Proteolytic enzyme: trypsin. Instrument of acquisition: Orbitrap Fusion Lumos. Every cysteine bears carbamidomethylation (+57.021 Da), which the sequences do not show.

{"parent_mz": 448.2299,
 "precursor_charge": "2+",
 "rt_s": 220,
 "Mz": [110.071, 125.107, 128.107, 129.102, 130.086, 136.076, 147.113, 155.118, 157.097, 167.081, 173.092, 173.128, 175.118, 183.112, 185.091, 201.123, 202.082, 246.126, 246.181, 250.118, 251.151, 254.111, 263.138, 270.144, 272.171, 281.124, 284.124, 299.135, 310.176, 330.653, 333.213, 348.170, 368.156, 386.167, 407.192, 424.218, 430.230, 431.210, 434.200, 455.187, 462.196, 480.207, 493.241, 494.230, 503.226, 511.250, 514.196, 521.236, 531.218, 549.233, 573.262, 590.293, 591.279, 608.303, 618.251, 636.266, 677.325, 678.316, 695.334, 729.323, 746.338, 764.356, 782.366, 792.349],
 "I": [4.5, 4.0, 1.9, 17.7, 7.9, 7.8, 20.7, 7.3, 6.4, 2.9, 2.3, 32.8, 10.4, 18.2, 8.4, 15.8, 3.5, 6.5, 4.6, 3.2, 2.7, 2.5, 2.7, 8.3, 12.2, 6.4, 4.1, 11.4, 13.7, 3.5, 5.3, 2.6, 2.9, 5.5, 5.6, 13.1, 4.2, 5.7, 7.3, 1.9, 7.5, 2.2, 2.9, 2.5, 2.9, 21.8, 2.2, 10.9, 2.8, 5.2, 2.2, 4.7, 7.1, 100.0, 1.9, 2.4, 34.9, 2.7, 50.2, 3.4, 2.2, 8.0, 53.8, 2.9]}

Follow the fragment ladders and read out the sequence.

The precursor at m/z 448.2299 with charge 2+ has a neutral mass of 894.445 Da.

y ladder, read from the C-terminal end, beginning with water plus a proton (19.018):
y1 147.113: +128.095 = K
y2 310.176: +163.063 = Y
y3 424.218: +114.042 = N
y4 511.250: +87.032 = S
y5 608.303: +97.053 = P
y6 695.334: +87.031 = S
y7 782.366: +87.032 = S
Beyond the last y ion, up to the whole peptide (MH+): 113.09 = L/I

It matches LSSPSNYK, which is 894.445 Da by calculation. The steps do not tell L from I, so the letters chosen there are not shown by the ladders.

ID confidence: near certain, 99%
Fragment ions:
mz,ion
147.113,y1+
310.176,y2+
424.218,y3+
511.250,y4+
608.303,y5+
695.334,y6+
348.170,y6++
782.366,y7+
201.123,b2+
129.102,y1-H2O+
130.086,y1-NH3+
407.192,y3-NH3+
493.241,y4-H2O+
590.293,y5-H2O+
591.279,y5-NH3+
677.325,y6-H2O+
764.356,y7-H2O+
183.112,b2-H2O+
270.144,b3-H2O+
173.128,a2+
157.097,internal SP-CO
167.081,internal SP-H2O
185.091,internal SP
202.082,internal SN
281.124,internal PSN-H2O
299.135,internal PSN
386.167,internal SPSN
462.196,internal PSNY
136.076,Imm-Y